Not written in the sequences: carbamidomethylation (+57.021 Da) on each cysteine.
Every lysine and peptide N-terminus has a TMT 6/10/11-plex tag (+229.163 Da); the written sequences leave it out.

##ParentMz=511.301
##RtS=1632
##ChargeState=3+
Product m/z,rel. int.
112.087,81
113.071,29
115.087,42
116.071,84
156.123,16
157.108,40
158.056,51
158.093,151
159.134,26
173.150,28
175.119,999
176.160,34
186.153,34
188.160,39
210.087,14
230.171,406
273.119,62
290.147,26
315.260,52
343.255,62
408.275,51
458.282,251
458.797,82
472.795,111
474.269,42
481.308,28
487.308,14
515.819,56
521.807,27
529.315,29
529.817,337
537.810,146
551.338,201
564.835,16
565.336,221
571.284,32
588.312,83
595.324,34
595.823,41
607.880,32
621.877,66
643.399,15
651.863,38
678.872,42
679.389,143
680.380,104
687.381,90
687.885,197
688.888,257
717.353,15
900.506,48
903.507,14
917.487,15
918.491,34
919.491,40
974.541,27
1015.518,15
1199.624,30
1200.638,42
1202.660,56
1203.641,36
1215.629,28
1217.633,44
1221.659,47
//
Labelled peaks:
112.09,immonium R-NH3
157.11,y1-H2O
158.09,y1-NH3
175.12,y1
230.17,tag ion
273.12,y2-NH3
290.15,y2
315.26,a1
343.26,b1
408.28,b3++
458.28,b2
472.80,b4++
474.27,y4
487.31,internal KE
529.82,b5++
537.81,y7++
565.34,b6++
571.28,y5-NH3
588.31,y5
595.32,y8++
595.82,y8++ 13C
621.88,b7++
679.39,b8++
717.35,y6
Leading candidate: LDKENAIDR, probability 0.50; LDKENALDR, probability 0.50
These differ only by I and L, which have the same mass.

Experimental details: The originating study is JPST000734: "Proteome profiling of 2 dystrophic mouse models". Taxon: Mus musculus. Experimental condition: strain: C57BL/6 background; material: tibialis anterior muscle; health: mixed: healthy and Duchenne muscular dystrophy models; time: 80 weeks of age; multiplexed genotypes: wild type, mdx, mdx52 (3 mice each); fraction: IEF fraction 44. Protease used: trypsin. The fragmentation method was HCD, and the measurements were made on Q Exactive.